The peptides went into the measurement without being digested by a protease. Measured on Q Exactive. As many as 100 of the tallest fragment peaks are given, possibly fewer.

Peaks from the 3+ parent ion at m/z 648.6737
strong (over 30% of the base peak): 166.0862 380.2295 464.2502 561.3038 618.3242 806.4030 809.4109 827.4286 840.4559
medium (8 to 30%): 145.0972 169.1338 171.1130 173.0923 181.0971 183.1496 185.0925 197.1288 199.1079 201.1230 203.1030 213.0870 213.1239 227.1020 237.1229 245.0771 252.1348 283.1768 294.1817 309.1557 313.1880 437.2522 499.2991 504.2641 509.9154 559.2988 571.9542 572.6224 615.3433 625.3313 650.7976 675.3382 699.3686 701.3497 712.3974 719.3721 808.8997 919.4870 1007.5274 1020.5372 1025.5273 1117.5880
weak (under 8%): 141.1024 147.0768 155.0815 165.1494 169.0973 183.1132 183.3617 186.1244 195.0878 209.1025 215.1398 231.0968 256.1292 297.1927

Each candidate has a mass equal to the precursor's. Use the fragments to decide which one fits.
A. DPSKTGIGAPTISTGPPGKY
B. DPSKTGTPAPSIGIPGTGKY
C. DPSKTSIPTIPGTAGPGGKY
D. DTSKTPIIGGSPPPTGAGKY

The answer is A.

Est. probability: 0.99
Assignments: 141.1024 is internal AP-CO | 147.0768 is y2-NH3²⁺ | 155.0815 is internal GP | 169.0973 is internal AP | 171.1130 is internal GI | 181.0971 is internal PT-H2O | 183.1132 is internal IS-H2O | 185.0925 is a2 | 186.1244 is internal GK | 197.1288 is internal TI-H2O | 199.1079 is internal PT | 201.1230 is internal IS | 213.0870 is b2 | 215.1398 is internal TI | 252.1348 is internal GPP | 256.1292 is b5-H2O²⁺ | 283.1768 is internal PGK | 309.1557 is internal GPPG | 313.1880 is internal PSK | 380.2295 is internal PPGK | 464.2502 is y4 | 504.2641 is b11-H2O²⁺ | 559.2988 is y11²⁺ | 561.3038 is y5 | 618.3242 is y6 | 699.3686 is b7 | 719.3721 is y7 | 806.4030 is y8 | 809.4109 is b9-H2O | 827.4286 is b9 | 919.4870 is y9 | 1020.5372 is y10 | 1025.5273 is b11 | 1117.5880 is y11